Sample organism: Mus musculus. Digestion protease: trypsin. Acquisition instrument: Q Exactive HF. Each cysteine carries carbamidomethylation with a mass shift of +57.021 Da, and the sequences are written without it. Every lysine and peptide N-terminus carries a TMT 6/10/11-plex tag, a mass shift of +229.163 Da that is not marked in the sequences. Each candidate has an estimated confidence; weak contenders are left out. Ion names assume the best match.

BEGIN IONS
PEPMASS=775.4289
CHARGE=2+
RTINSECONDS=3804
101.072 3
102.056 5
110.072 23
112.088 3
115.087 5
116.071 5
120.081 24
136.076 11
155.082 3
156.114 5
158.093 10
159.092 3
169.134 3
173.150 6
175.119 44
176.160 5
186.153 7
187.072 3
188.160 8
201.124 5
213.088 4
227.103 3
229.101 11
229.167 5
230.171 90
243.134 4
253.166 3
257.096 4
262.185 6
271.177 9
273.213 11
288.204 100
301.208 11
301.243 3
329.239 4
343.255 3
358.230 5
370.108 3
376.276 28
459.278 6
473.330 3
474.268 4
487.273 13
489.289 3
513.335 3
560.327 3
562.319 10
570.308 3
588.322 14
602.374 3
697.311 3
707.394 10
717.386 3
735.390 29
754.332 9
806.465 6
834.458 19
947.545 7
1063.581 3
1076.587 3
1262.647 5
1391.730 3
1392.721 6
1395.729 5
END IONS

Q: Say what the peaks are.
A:
ion	m/z
y1 +R	175.119
y2 +I	288.204
y4 +AD	474.268
y9	1063.581
b1 +A	301.208
b2 +G	358.230
b3 +E	487.273
b4 +T	588.322
b5 +F	735.390
b6 +V	834.458
b7 +L	947.545
b8 +E	1076.587
b10 +AD	1262.647
y1-NH3	158.093
y2-NH3	271.177
b4-H2O	570.308
a1	273.213
a3	459.278
a4	560.327
a5	707.394
a6	806.465
int. GE	187.072
int. LE	243.134
Imm-E	102.056
Imm-R-NH3	112.088
Imm-F	120.081
whole tag	230.171

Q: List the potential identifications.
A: AGETFVLEADIR
Probability: 0.99

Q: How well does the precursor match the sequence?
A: The mass error is +5.3 ppm, as the calculated m/z is 775.4248.

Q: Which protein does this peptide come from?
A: Titin (Ttn, A2ASS6), residues 26510 to 26521.

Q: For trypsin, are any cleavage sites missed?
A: It has none.